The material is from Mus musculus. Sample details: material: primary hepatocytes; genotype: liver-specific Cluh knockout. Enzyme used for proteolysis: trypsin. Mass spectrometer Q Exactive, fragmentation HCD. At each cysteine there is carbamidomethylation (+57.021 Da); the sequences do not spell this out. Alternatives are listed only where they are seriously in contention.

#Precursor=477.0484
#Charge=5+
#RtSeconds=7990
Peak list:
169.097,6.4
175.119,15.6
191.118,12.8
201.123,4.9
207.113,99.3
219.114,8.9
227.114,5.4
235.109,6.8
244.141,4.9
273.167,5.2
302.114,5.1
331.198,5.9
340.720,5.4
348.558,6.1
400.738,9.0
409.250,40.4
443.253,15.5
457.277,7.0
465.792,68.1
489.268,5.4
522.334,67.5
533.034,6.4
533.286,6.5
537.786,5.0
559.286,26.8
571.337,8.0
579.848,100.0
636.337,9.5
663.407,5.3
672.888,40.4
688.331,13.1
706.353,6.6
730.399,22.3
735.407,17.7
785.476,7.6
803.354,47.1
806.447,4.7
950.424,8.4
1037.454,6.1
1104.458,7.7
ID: SFSRISDEDWDIIHRVHLR - secure, 99%
Elemental formula: C105H161N33O31; Theoretical neutral mass: 2380.2036 Da; Intensity explained: 70%; Bond coverage: 9 of 18; Neutral mass: 2380.206 Da; Order not fixed by the main ion series: S1-F2, S3-E8, R15-L18
Annotation:
y1 175.119
y5++ 340.720
y6++ 409.250
y6+++ 273.167
y7++ 465.792
y8++ 522.334
y8+++ 348.558
y9++ 579.848
y10++ 672.888
y11++ 730.399
b2 235.109
b9 1037.454
y5-NH3 663.407
y6-NH3++ 400.738
y7-NH3++ 457.277
y9-NH3++ 571.337
a2 207.113
internal IS 201.123
internal SR 244.141
internal DW 302.114